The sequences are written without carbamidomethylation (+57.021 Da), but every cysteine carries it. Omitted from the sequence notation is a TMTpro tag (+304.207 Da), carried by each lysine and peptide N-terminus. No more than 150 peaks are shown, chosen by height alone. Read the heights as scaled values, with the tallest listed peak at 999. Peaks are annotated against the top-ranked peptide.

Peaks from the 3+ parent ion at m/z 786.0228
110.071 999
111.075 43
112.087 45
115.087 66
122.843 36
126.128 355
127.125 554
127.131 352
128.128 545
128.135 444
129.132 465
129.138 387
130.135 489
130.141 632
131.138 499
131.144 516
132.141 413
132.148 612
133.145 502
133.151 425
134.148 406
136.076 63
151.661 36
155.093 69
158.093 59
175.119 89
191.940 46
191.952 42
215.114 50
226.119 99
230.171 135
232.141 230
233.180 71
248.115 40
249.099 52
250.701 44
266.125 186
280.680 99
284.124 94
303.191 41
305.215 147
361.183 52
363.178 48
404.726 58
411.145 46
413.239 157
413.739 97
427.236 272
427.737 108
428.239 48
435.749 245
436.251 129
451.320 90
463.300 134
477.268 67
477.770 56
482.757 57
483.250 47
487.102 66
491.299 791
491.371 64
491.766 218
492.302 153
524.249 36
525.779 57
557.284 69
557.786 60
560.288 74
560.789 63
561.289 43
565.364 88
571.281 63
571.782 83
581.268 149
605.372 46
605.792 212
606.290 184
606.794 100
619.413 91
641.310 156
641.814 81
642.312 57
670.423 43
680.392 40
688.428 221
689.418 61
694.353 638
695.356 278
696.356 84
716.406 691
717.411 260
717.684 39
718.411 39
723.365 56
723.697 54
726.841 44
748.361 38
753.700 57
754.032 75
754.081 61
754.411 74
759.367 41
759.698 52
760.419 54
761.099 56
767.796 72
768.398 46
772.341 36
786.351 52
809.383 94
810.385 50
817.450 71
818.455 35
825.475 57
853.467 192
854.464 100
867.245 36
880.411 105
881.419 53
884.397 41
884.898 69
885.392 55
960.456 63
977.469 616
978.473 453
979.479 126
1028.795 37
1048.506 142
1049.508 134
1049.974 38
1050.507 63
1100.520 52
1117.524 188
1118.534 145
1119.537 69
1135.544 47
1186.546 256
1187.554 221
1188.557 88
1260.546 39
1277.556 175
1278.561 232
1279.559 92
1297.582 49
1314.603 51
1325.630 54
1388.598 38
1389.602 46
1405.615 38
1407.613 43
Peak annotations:
m/z 175.119: y1 +R
m/z 232.141: y2 +G
m/z 361.183: y3 +E
m/z 524.249: y4 +Y
m/z 581.268: y5 +G
m/z 694.353: y6 +L
m/z 809.383: y7 +D
m/z 880.411: y8 +A
m/z 977.469: y9 +P
m/z 1048.506: y10 +A
m/z 491.299: b1 +W
m/z 716.406: b3 +PQ
m/z 853.467: b4 +H
m/z 427.236: b4^2+
m/z 571.281: b6^2+ +QC
m/z 158.093: y1-17
m/z 215.114: y2-17
m/z 1117.524: y11-98
m/z 1277.556: y12-98
m/z 1405.615: y13-98
m/z 884.397: y16-98^2+
m/z 482.757: b5-17^2+
m/z 605.792: b7-98^2+
m/z 641.310: b8-98^2+
m/z 463.300: a1
m/z 825.475: a4
m/z 226.119: internal PQ
m/z 266.125: internal QH
m/z 284.124: internal PAD
m/z 363.178: internal PQH
m/z 110.071: imm. H
m/z 112.087: imm. R-17
m/z 136.076: imm. Y
m/z 305.215: intact tag
m/z 126.128: reporter
m/z 127.125: reporter
m/z 127.131: reporter
m/z 128.128: reporter
m/z 128.135: reporter
m/z 129.132: reporter
m/z 129.138: reporter
m/z 130.135: reporter
m/z 130.141: reporter
m/z 131.138: reporter
m/z 131.144: reporter
m/z 132.141: reporter
m/z 132.148: reporter
m/z 133.145: reporter
m/z 133.151: reporter
m/z 134.148: reporter
m/z 111.075: imm. H M+1
m/z 427.737: b4^2+ M+1
m/z 428.239: b4^2+ M+2
m/z 492.302: b1 M+1
m/z 571.782: b6^2+ M+1
m/z 606.290: b7-98^2+ M+1
m/z 606.794: b7-98^2+ M+2
m/z 641.814: b8-98^2+ M+1
m/z 642.312: b8-98^2+ M+2
m/z 695.356: y6 M+1
m/z 696.356: y6 M+2
m/z 717.411: b3 M+1
m/z 718.411: b3 M+2
m/z 810.385: y7 M+1
m/z 854.464: b4 M+1
m/z 881.419: y8 M+1
m/z 884.898: y16-98^2+ M+1
m/z 885.392: y16-98^2+ M+2
m/z 978.473: y9 M+1
m/z 979.479: y9 M+2
m/z 1049.508: y10 M+1
m/z 1050.507: y10 M+2
m/z 1118.534: y11-98 M+1
m/z 1119.537: y11-98 M+2
m/z 1278.561: y12-98 M+1
m/z 1279.559: y12-98 M+2
Potential peptides:
1. WPQHQCS(+79.97)APADLGYEGR | confident
PTMs: phosphorylation on S7
Molecular formula: C93[13C]7H148N27[15N]2O33PS
Calculated mass: 2355.0428 Da
Explained intensity: 77%
Cleavages seen: 14 of 16
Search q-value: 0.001
From protein: Protein phosphatase 1E (Ppm1e, Q80TL0)
Precursor neutral mass: 2355.047 Da
Stretches of unproven order: P2-Q3, Q5-C6

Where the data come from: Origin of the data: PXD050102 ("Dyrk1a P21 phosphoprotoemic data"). Species of origin: Mus musculus. Sample conditions: material: whole brain; time: postnatal day 21; extract: phosphopeptide immunoaffinity enrichment. Protein digestion was performed with trypsin. Note that the data were acquired on Orbitrap Fusion with HCD fragmentation.